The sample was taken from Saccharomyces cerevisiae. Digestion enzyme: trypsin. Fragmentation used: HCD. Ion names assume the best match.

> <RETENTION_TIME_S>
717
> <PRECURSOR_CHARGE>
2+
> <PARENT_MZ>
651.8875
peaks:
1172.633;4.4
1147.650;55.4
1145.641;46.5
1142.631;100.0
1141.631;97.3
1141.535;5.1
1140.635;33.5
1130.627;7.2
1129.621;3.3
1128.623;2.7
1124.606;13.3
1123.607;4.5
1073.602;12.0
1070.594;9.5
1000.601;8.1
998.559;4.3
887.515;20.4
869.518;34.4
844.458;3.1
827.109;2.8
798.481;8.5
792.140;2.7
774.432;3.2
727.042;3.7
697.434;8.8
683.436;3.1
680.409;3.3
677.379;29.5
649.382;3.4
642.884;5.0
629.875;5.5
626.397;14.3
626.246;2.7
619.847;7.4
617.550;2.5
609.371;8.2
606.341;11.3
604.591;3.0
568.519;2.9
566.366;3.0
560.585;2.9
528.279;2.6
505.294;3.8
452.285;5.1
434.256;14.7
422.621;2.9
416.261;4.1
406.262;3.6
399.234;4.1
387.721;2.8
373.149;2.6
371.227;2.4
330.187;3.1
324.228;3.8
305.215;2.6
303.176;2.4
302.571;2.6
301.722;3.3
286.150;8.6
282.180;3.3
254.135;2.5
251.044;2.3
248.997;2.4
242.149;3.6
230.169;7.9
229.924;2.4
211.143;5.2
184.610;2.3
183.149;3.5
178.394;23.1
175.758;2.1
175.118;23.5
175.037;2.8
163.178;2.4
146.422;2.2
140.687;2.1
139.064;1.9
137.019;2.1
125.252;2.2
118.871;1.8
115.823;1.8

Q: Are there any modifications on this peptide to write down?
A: Yes, the peptide is modified: a TMTpro tag on the N-terminus.

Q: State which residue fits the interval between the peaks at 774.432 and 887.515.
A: The difference is 113.083, which corresponds to leucine or isoleucine (L/I), residue mass 113.084.

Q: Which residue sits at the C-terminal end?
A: R, that is, arginine.

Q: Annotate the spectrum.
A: 175.118 -> y1 | 303.176 -> y2 | 416.261 -> y3 | 626.397 -> y5 | 697.434 -> y6 | 798.481 -> y7 | 869.518 -> y8 | 434.256 -> b1 | 505.294 -> b2 | 606.341 -> b3 | 677.379 -> b4 | 774.432 -> b5 | 887.515 -> b6 | 1000.601 -> b7 | 286.150 -> y2-NH3 | 399.234 -> y3-NH3 | 609.371 -> y5-NH3 | 680.409 -> y6-NH3 | 406.262 -> a1 | 649.382 -> a4 | 642.884 -> p-H2O++ | 282.180 -> internal APL | 324.228 -> internal PLI | 452.285 -> internal PLIQ | 305.215 -> whole tag

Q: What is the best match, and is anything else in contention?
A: (tmtpro)-EATAPLIQR
Posterior probability: 99%

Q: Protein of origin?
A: 26S proteasome regulatory subunit RPN8 (RPN8, Q08723), residues 325 to 333.